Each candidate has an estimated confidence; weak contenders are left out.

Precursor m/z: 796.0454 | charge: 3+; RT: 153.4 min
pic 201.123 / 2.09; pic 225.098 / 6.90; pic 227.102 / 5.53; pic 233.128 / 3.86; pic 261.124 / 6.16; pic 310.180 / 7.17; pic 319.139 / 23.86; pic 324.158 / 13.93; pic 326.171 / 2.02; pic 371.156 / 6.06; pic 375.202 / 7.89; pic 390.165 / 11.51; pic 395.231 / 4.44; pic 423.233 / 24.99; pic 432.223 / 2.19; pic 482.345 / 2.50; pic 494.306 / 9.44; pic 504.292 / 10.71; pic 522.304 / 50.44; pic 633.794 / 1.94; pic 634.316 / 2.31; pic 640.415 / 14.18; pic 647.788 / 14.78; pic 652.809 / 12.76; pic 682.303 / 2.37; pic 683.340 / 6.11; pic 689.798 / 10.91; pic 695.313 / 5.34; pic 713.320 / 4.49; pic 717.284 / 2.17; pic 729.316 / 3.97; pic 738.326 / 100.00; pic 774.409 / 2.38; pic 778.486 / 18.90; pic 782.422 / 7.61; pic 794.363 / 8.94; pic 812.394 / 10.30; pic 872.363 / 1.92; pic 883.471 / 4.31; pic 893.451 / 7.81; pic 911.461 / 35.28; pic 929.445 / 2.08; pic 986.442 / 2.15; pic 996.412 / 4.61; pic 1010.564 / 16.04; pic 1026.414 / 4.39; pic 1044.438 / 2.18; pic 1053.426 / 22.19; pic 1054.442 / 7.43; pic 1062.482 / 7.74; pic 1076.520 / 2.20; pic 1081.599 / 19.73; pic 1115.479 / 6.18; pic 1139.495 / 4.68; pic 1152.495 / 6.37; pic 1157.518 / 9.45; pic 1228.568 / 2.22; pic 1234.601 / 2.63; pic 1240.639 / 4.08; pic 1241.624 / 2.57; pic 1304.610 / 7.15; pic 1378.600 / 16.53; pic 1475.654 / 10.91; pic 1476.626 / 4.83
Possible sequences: {"HSVVVPYEPPEVGSDC(+57.02)TTIHY": "99%"}
Modifications: carbamidomethylation on C16
Calculated mass: 2385.0947 Da
Intensity explained: 62%
Organism: Homo sapiens
Measured neutral mass: 2385.114 Da
Annotation:
ion	m/z
y13++	738.326
b5	522.304
b8	911.461
b4	423.233
y2	319.139
y9	1053.426
y12	1378.600
PYE internal	390.165
y13	1475.654
y12++	689.798
b5-H2O	504.292
a5	494.306
b8-H2O	893.451
b7	782.422
b6++	310.180
b2	225.098
y10	1152.495
PY internal	261.124
EP internal	227.102
y8	996.412
a8	883.471
y13-H2O++	729.316
PY-CO internal	233.128
b11	1234.601
y5	634.316
y3	432.223
PEV internal	326.171

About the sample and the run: The sample was taken from Homo sapiens. Experimental condition: material: cell lysate tryptic digest; method: 1D RP UHPLC-MS/MS, 360 min gradient. The experiment used HCD for fragmentation.